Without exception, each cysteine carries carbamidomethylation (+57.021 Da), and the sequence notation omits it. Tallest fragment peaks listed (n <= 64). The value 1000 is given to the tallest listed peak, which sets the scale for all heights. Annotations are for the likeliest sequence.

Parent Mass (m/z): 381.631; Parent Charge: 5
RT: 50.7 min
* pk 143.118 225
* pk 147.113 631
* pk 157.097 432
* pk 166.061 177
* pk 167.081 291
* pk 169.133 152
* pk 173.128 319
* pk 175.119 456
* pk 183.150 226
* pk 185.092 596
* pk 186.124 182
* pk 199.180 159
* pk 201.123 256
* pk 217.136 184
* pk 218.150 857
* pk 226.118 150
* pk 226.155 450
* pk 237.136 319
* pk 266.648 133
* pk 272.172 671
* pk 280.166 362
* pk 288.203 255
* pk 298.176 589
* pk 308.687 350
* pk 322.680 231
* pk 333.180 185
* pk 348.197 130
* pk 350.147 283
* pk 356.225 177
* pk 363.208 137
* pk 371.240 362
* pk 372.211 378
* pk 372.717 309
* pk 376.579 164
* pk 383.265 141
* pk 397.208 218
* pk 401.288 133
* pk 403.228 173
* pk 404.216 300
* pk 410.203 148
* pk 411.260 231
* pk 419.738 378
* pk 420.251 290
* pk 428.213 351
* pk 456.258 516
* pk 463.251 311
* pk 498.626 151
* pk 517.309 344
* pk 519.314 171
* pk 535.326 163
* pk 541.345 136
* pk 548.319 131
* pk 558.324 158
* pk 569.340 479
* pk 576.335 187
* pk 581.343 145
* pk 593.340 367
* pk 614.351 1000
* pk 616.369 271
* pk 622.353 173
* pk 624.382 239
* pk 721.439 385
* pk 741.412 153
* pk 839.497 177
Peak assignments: y(1) 147.11, a(2) 157.10, b(2)-H2O 167.08, b(2) 185.09, y(2)-NH3 201.12, y(2) 218.15, b(3)-H2O 280.17, b(3) 298.18, y(3) 333.18, y(10) 3+ 356.23, a(4) 383.27, int(PIAD) 397.21, y(4) 404.22, b(4) 411.26, b(8) 2+ 419.74, y(8) 2+ 420.25, int(PSKD) 428.21, y(14) 3+ 498.63, y(6) 614.35, int(PKPIAD) 622.35, y(8) 839.50
Best candidate: PSILPSKDVKPKPIADAK, probability 99%
Modifications: none
Molecular formula: C87H150N22O25
Calculated mass: 1903.1142 Da
Share of listed intensity explained: 41%
Bond coverage: 10 of 17
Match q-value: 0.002
From protein: Microtubule-associated protein 4 (MAP4, P27816)
Protein positions: 763-780
Observed mass: 1903.119 Da
Residues the ladder does not order: P1-S2, P5-D8, V9-K10, P11-K12, P13-I14

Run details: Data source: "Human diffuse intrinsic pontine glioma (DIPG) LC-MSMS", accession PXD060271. This sample is of Homo sapiens origin. Recorded for this sample: material: cells; extract: anti-Flag immunoprecipitation. Proteolytic enzyme: trypsin. The mass spectrometer used was Q Exactive HF, with HCD as the fragmentation method.